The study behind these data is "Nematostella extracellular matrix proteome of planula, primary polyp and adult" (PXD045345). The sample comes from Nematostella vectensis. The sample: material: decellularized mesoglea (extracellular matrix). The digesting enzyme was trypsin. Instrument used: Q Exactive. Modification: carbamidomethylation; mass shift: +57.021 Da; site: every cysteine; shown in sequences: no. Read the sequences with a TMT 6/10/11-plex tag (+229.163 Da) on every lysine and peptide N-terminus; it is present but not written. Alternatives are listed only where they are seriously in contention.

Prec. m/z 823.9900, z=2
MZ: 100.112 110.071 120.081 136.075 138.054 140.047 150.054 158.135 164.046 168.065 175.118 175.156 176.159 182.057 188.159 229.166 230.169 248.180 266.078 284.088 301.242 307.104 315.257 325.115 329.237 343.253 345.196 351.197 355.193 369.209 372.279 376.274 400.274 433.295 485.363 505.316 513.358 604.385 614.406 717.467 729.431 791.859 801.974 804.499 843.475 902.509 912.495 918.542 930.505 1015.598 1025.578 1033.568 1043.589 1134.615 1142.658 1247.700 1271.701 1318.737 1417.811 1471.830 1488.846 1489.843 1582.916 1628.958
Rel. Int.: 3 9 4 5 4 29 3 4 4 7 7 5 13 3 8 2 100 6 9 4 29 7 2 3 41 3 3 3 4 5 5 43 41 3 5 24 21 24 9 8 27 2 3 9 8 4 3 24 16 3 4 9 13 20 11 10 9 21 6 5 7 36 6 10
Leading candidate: VALTDNSIVEK, 99%
Molecular formula: C67[13C]8H129N15[15N]2O23
Theoretical neutral mass: 1645.9656 Da
Mass error: -0.1 ppm
Explained intensity: 70%
From protein: Large ribosomal subunit protein uL30 (NEMVEDRAFT_v1g245394, A7SHY5)
Protein's organism: Nematostella vectensis
Precursor neutral mass: 1645.965 Da
Stretches of unproven order: none
Peak annotations: 376.274 [y1 +K], 505.316 [y2 +E], 604.385 [y3 +V], 717.467 [y4 +I], 804.499 [y5 +S], 918.542 [y6 +N], 1033.568 [y7 +D], 1134.615 [y8 +T], 1247.700 [y9 +L], 1318.737 [y10 +A], 329.237 [b1 +V], 400.274 [b2 +A], 513.358 [b3 +L], 614.406 [b4 +T], 729.431 [b5 +D], 843.475 [b6 +N], 930.505 [b7 +S], 1043.589 [b8 +I], 1142.658 [b9 +V], 1271.701 [b10 +E], 912.495 [b7-18], 1025.578 [b8-18], 301.242 [a1], 372.279 [a2], 485.363 [a3], 902.509 [a7], 1015.598 [a8], 230.169 [whole tag]